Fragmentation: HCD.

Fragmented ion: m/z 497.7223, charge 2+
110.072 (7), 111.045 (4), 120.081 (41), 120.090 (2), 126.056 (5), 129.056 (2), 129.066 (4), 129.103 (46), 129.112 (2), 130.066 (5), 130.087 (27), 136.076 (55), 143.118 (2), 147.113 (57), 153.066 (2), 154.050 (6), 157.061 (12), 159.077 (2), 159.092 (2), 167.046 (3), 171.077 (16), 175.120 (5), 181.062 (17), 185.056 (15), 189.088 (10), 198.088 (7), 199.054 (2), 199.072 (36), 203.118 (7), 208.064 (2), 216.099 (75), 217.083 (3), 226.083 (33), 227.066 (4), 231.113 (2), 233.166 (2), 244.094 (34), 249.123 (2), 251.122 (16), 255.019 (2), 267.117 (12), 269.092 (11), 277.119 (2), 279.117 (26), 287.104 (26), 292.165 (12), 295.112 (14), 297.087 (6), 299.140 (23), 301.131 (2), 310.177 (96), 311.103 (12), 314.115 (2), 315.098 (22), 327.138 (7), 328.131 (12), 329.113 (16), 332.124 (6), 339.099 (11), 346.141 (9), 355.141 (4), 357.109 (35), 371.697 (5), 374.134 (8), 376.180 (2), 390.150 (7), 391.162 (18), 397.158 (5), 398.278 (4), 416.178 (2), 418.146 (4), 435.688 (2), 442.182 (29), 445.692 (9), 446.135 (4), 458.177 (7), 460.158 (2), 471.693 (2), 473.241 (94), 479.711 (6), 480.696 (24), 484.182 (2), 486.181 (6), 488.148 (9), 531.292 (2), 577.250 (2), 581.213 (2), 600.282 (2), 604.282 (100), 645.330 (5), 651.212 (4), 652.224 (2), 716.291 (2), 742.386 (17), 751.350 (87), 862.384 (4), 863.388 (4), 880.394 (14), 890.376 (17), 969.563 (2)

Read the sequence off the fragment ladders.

The 2+ precursor ion, m/z 497.7223, has neutral mass 993.430 Da.

With water plus a proton (19.018) as the starting point, the y ladder from the C-terminus reads:
y1 147.113: +128.095 = K
y2 310.177: +163.064 = Y
y3 473.241: +163.064 = Y
y4 604.282: +131.041 = M
y5 751.350: +147.068 = F
y6 880.394: +129.044 = E
Last y -> MH+ (whole peptide): 114.04 = N

Reading from the N-terminal end, the b series starts at a proton (1.007):
b2 244.094: +243.087 = possibly D + Q, or E + N, or G + W (order not shown)
b3 391.162: +147.068 = F

So the match is NEFMYYK, and its mass works out to 993.427 Da.

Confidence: 99%
Peak identities: 147.11 is y1 | 310.18 is y2 | 473.24 is y3 | 604.28 is y4 | 751.35 is y5 | 376.18 is y5^2 | 880.39 is y6 | 244.09 is b2 | 391.16 is b3 | 129.10 is y1-H2O | 130.09 is y1-NH3 | 292.17 is y2-H2O | 862.38 is y6-H2O | 226.08 is b2-H2O | 227.07 is b2-NH3 | 374.13 is b3-NH3 | 216.10 is a2 | 249.12 is internal EF-CO | 251.12 is internal FM-CO | 267.12 is internal MY-CO | 277.12 is internal EF | 279.12 is internal FM | 295.11 is internal MY | 442.18 is internal FMY | 458.18 is internal MYY | 120.08 is imm. F | 136.08 is imm. Y | 863.39 is y6-H2O isotope